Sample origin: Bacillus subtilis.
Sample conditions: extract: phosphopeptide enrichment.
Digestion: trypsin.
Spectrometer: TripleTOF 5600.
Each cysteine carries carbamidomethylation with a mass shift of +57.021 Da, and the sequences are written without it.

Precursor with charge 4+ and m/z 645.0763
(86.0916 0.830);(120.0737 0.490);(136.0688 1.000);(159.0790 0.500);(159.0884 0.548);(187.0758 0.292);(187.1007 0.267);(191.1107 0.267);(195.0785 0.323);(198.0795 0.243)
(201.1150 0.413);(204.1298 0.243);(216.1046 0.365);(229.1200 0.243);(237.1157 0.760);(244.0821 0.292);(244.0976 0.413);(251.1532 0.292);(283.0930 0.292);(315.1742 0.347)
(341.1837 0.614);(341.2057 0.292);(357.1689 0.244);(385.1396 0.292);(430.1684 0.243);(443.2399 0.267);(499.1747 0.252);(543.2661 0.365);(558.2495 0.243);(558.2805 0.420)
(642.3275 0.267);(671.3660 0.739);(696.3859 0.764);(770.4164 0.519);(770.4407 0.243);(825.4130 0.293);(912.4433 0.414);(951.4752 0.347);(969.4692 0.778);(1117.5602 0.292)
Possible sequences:
1. KWQDLVLTYGWAFGSEGNALHGK, fairly high
PTMs: none
Monoisotopic mass: 2576.2812 Da
Precursor mass error: -2.0 ppm
Explained intensity: 22%
Cleavages seen: 6 of 22
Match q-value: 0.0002
Protein match: General stress protein 14 (ywrO, P80871)
Protein positions: 77-99
Measured neutral mass: 2576.276 Da
Residues whose order the peaks leave open: K1-Q3, D4-V6, L7-F13, G17-K23
Peak assignments: 969.4692 -> y10, 696.3859 -> y7, 770.4164 -> b6, 912.4433 -> y9, 951.4752 -> y10-18, 825.4130 -> y8, 443.2399 -> b3, 430.1684 -> int(WQD)